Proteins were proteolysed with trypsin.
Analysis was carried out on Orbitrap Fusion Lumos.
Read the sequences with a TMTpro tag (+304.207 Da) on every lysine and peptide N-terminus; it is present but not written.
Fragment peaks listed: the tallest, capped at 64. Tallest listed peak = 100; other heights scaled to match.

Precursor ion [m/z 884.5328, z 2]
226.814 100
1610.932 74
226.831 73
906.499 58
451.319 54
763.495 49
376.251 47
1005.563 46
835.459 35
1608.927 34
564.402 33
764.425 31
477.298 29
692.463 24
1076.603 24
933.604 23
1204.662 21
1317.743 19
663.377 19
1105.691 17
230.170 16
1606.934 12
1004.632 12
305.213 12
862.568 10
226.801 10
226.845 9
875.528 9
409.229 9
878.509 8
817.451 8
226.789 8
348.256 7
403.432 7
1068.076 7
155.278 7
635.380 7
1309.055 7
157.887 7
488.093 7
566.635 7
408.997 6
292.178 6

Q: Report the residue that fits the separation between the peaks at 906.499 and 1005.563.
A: The two peaks differ by 99.064; this matches valine (V), residue mass 99.068.

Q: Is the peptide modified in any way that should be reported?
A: Nope.

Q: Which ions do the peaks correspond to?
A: [(906.499, "b6"), (451.319, "y1"), (763.495, "y4"), (376.251, "b1"), (1005.563, "b7"), (835.459, "b5"), (564.402, "y2"), (764.425, "b4"), (477.298, "b2"), (692.463, "y3"), (1076.603, "b8"), (933.604, "y6"), (1204.662, "b9"), (1317.743, "b10"), (663.377, "b3"), (1105.691, "y8"), (1004.632, "y7"), (305.213, "tag ion"), (862.568, "y5"), (875.528, "precursor-H2O 2+"), (878.509, "a6"), (817.451, "b5-H2O"), (348.256, "a1"), (635.380, "a3")]

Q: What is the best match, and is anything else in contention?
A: ATWTAAVAQIK (very high)

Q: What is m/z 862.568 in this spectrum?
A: The ion at m/z 862.568 is y5, corresponding to the last 5 residues (VAQIK), charge 1+.